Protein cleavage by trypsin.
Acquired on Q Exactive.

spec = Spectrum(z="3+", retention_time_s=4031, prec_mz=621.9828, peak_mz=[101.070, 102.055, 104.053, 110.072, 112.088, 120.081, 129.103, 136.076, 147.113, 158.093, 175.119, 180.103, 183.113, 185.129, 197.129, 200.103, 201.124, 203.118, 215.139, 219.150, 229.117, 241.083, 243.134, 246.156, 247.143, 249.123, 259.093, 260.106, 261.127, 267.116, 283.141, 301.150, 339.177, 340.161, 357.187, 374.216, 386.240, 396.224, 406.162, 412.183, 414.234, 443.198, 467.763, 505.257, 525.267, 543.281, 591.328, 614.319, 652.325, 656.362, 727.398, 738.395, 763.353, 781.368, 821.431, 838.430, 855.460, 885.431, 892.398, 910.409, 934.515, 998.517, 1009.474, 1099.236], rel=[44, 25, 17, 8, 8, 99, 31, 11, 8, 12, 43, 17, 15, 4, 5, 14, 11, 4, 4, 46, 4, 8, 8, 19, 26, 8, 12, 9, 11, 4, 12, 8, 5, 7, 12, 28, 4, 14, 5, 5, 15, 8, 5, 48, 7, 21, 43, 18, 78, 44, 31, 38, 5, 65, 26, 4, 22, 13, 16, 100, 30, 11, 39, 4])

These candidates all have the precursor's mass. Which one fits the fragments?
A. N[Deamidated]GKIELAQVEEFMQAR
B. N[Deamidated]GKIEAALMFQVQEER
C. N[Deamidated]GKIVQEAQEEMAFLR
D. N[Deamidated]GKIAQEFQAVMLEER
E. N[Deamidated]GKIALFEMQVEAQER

Result: A, N[Deamidated]GKIELAQVEEFMQAR. The b and y ions that match come to 14 for A, 5 for B, 3 for C, 3 for D and 3 for E.

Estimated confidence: 98%
What each peak is: {"910.409": "y7", "120.081": "immonium F", "652.325": "y5", "781.368": "y6", "505.257": "y4", "656.362": "b6", "101.070": "immonium Q", "175.119": "y1", "1009.474": "y8", "727.398": "b7", "374.216": "y3", "102.055": "immonium E", "855.460": "b8", "543.281": "b5", "246.156": "y2", "104.053": "immonium M", "892.398": "y7-H2O", "414.234": "b4", "200.103": "internal AQ", "396.224": "b4-H2O", "158.093": "y1-NH3", "357.187": "y3-NH3", "283.141": "b3-H2O", "259.093": "internal EE", "201.124": "internal VE-CO", "260.106": "internal MQ", "243.134": "internal IE", "241.083": "internal EE-H2O", "112.088": "immonium R-NH3", "301.150": "b3", "525.267": "b5-H2O", "406.162": "internal EEF", "763.353": "y6-H2O", "185.129": "internal LA", "215.139": "internal IE-CO", "838.430": "b8-NH3", "386.240": "a4", "229.117": "internal VE"}